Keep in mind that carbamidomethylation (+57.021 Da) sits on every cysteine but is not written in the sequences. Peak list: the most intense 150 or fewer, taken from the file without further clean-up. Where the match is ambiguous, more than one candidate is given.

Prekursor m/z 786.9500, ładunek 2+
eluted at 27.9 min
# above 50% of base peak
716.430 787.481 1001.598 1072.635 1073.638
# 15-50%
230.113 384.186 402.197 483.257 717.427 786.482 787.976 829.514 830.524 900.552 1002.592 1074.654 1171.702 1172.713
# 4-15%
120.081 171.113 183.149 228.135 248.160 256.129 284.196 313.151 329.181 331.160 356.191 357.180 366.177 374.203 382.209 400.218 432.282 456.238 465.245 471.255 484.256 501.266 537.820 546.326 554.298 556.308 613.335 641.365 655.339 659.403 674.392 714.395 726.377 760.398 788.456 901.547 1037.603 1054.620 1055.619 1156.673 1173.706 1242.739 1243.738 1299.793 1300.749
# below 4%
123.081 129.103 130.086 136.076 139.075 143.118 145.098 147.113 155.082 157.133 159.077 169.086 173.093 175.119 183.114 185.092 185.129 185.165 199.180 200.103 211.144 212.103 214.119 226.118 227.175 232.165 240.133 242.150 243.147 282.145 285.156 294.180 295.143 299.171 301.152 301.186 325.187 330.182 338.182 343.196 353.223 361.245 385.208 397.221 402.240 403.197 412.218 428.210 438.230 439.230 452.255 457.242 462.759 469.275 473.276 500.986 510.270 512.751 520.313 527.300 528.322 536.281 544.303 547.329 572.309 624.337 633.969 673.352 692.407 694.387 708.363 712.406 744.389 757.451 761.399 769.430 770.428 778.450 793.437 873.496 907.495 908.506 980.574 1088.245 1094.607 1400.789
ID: ATTGAVATALGLNALTK (0.98)
Modifications: none
Calculated monoisotopic mass: 1571.8883 Da
Precursor mass error: -1.8 ppm
Bonds covered: 14 of 16
Protein: Sideroflexin-1 (SFXN1, Q9H9B4)
Residues: 154-170
Taxon: Homo sapiens
Assignments: 147.113 is y1, 248.160 is y2, 361.245 is y3, 432.282 is y4, 546.326 is y5, 659.403 is y6, 716.430 is y7, 829.514 is y8, 900.552 is y9, 1001.598 is y10, 1072.635 is y11, 1171.702 is y12, 1242.739 is y13, 173.093 is b2, 331.160 is b4, 402.197 is b5, 501.266 is b6, 572.309 is b7, 673.352 is b8, 744.389 is b9, 129.103 is y1-H2O, 130.086 is y1-NH3, 1054.620 is y11-H2O, 155.082 is b2-H2O, 256.129 is b3-H2O, 313.151 is b4-H2O, 384.186 is b5-H2O, 483.257 is b6-H2O, 554.298 is b7-H2O, 655.339 is b8-H2O, 726.377 is b9-H2O, 145.098 is a2, 374.203 is a5, 143.118 is internal AV-CO, 157.133 is internal AL-CO, 159.077 is internal TG, 171.113 is internal AV, 185.129 is internal AL, 212.103 is internal TGA-H2O, 228.135 is internal LN, 230.113 is internal TGA, 242.150 is internal AVA, 284.196 is internal LGL, 285.156 is internal GLN, 299.171 is internal LNA, 329.181 is internal TGAV, 343.196 is internal AVAT, 356.191 is internal GLNA, 400.218 is internal NALT, 330.182 is internal TGAV isotope, 403.197 is b5 isotope, 484.256 is b6-H2O isotope, 547.329 is y5 isotope, 717.427 is y7 isotope, 830.524 is y8 isotope, 901.547 is y9 isotope, 1002.592 is y10 isotope, 1055.619 is y11-H2O isotope, 1073.638 is y11 isotope, 1172.713 is y12 isotope, 1173.706 is y12 2nd isotope

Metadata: The analysed material came from Homo sapiens. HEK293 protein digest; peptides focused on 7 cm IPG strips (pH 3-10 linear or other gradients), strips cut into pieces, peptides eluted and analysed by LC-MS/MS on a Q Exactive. Conditions of this sample: run type: fraction series; strain: HEK293; material: cells; fraction: 21. Which fragmentation method? HCD.